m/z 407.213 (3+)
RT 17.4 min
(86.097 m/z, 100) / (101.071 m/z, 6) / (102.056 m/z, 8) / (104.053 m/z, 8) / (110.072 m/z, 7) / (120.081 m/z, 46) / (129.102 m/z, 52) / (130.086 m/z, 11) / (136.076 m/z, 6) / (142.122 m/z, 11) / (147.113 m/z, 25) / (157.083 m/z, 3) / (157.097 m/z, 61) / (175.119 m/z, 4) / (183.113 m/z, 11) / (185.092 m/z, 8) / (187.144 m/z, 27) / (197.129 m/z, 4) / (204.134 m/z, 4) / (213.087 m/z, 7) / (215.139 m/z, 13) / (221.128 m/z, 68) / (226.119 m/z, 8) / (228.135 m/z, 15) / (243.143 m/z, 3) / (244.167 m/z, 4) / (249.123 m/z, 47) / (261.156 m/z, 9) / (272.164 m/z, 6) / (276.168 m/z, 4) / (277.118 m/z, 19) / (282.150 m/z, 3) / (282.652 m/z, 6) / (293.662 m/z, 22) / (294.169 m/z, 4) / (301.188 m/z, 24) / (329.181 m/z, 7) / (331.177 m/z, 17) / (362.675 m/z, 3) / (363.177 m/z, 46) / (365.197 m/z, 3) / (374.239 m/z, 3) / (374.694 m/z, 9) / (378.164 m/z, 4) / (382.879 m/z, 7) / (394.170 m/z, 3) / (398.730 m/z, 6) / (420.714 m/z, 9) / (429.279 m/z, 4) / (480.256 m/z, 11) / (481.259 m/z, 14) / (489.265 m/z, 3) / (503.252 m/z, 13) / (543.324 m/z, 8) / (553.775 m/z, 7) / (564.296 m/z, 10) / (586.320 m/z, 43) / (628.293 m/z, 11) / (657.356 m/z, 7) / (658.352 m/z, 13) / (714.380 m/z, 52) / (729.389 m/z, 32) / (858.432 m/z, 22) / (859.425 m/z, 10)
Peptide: ITFEAN(deam)NKPGK
Assignment confidence: probable, 90%
Lower-ranked matches: -
Mods: deamidation on N6
Calculated mass: 1218.6245 Da
Backbone bonds with an ion: 10 of 10
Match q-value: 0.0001
Protein match: Apolipophorin (PSYICH_LOCUS3168, A0A9P0CET2)
Protein positions: 1942-1952
Taxon: Psylliodes chrysocephalus
Measured neutral mass: 1218.617 Da
Stretches of unproven order: none
Fragment annotation: 86.097 immonium L/I, 102.056 immonium E, 120.081 immonium F, 129.102 y1-H2O, 130.086 y1-NH3, 147.113 y1, 187.144 a2, 197.129 b2-H2O, 204.134 y2, 215.139 b2, 272.164 y5++, 301.188 y3, 365.197 y7++, 378.164 internal-TFE, 420.714 y8-H2O++, 429.279 y4, 503.252 y9++, 543.324 y5, 553.775 y10++, 658.352 y6, 729.389 y7, 858.432 y8

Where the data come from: The origin of the sample is Psylliodes chrysocephalus. Sample details: material: whole body, adult females (pool of 4). Proteins were cut into peptides with trypsin. The mass spectrometer used was Q Exactive, with HCD as the fragmentation method.